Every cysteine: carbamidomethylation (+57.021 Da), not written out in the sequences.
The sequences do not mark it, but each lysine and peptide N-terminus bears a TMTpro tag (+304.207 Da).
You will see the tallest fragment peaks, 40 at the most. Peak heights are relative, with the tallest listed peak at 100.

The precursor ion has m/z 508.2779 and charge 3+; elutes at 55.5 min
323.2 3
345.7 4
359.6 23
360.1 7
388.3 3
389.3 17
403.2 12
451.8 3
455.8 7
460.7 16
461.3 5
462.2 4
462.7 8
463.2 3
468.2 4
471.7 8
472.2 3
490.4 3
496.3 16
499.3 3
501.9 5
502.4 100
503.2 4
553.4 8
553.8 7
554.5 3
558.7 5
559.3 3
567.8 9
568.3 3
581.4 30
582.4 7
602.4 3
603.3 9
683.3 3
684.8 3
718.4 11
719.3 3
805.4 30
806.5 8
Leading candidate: YLHSDVDTLR, secure
Modified residues: only the fixed ones | Chemical formula: C61[13C]7H108N16[15N]2O21 | Precursor error: +0.4 ppm | Share of listed intensity explained: 70% | From protein: UvrABC system protein B (uvrB, A0ABY3WVB4) | Location: 482-491 | Species: Streptomyces formicae
Fragment matches:
323.2 3 ?
345.7 4 ?
359.6 23 y6++ or b3++
360.1 7 ?
388.3 3 ?
389.3 17 y3
403.2 12 y7++ or b4++
451.8 3 ?
455.8 7 ?
460.7 16 b5++
461.3 5 ?
462.2 4 ?
462.7 8 ?
463.2 3 ?
468.2 4 b1
471.7 8 y8++
472.2 3 ?
490.4 3 ?
496.3 16 ?
499.3 3 ?
501.9 5 ?
502.4 100 precursor-H2O+++
503.2 4 ?
553.4 8 a2
553.8 7 ?
554.5 3 ?
558.7 5 ?
559.3 3 ?
567.8 9 b7++
568.3 3 ?
581.4 30 b2
582.4 7 b2 13C
602.4 3 ?
603.3 9 y5
683.3 3 ?
684.8 3 ?
718.4 11 y6 or b3
719.3 3 ?
805.4 30 y7 or b4
806.5 8 ?

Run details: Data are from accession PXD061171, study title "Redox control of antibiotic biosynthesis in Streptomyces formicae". The analysed material came from Streptomyces formicae. The study examines how the formicamycin biosynthetic gene cluster in Streptomyces formicae is regulated by its pathway-specific regulators, including the redox-sensitive MarR-family repressor ForJ. Whole-cell proteomics compared wild type with a forJ deletion mutant grown on solid medium, using TMT16plex multiplexing with high-pH reversed-phase fractionation. Sample conditions: material: whole-cell biomass; medium: SFM agar; time: 5 days growth. The protease used was trypsin. Note that the data were acquired on Orbitrap Eclipse with CID fragmentation. Fragment masses are of low resolution, good to about 0.5 m/z.